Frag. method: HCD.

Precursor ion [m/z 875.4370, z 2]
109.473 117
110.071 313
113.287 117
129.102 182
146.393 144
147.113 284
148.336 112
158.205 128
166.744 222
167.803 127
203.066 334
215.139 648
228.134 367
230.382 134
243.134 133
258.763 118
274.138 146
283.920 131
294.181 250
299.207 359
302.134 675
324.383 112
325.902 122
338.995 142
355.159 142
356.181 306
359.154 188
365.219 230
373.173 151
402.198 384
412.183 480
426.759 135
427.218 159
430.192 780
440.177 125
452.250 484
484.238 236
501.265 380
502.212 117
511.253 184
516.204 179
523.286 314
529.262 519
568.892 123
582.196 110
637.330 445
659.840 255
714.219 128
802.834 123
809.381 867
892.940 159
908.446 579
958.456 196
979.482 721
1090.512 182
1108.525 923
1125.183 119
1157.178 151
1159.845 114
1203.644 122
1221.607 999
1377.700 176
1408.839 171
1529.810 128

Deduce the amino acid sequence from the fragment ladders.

In neutral form, the 2+ precursor at m/z 875.4370 has a mass of 1748.859 Da.

y ions: C-terminus first, starting mass water plus a proton (19.018):
y1 147.113: +128.095 = K
y2 294.181: +147.068 = F
y3 365.219: +71.038 = A
y4 452.250: +87.031 = S
y5 523.286: +71.036 = A
y6 637.330: +114.044 = N
y8 809.381: +172.051 = a gap that fits D + G (order open)
y9 908.446: +99.065 = V
y10 979.482: +71.036 = A
y11 1108.525: +129.043 = E
y12 1221.607: +113.082 = L/I
y 1377.700: +156.093 = a gap that fits R, or G + V (order open)
Intact peptide (MH+) less the final y ion: 372.17 = a mass that would fit W + W

b ladder, starting at 1.007 for a proton, read from the N-terminus:
b2 203.066: +202.059 = a gap that fits A + M, or D + S (order open)
b3 302.134: +99.068 = V
b4 373.173: +71.039 = A
b5 430.192: +57.019 = G
b6 529.262: +99.070 = V

Putting the steps together: {202.059}VAGVLEAV{172.051}NASAFK. This is not a full sequence. Each L may be isoleucine.

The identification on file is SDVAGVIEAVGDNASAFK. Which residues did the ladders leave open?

202.059 = SD (calculated 202.059)
172.051 = GD (calculated 172.048)
Peptide mass: 1748.858 Da (calculated).

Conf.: almost certain, 99%
Fragment annotation:
* 129.10 = y1-H2O
* 147.11 = y1
* 203.07 = b2
* 215.14 = int. IE-CO
* 228.13 = int. VAG
* 243.13 = int. IE
* 274.14 = a3
* 294.18 = y2
* 302.13 = b3
* 355.16 = b4-H2O
* 365.22 = y3
* 373.17 = b4
* 402.20 = a5
* 412.18 = b5-H2O
* 430.19 = b5
* 452.25 = y4
* 501.27 = a6
* 511.25 = b6-H2O
* 523.29 = y5
* 529.26 = b6
* 637.33 = y6
* 809.38 = y8
* 908.45 = y9
* 979.48 = y10
* 1090.51 = y11-H2O
* 1108.53 = y11
* 1221.61 = y12
* 1377.70 = y14